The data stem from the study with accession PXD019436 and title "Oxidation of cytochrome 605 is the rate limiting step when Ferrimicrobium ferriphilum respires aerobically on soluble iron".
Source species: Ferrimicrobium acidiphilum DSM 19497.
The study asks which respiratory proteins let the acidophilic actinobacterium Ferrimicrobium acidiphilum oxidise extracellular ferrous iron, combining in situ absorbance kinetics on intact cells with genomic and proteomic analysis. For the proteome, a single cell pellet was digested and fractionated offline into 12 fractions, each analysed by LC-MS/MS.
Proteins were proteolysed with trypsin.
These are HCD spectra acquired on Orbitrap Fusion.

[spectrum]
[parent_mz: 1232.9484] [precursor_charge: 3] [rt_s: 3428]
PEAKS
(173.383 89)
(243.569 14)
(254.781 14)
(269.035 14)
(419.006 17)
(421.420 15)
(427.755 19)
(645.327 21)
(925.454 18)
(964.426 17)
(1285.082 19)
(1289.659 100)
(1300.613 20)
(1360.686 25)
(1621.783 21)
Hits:
#1 QFVDVC[Carbamidomethyl]GLSLSEQMVGVIISSSAPSATQAMIDLSR (tentative, 60%)
Measured neutral mass: 3695.823 Da
Fragment matches: y12 1289.659, y13 1360.686, y12^2+ 645.327, y16 1621.783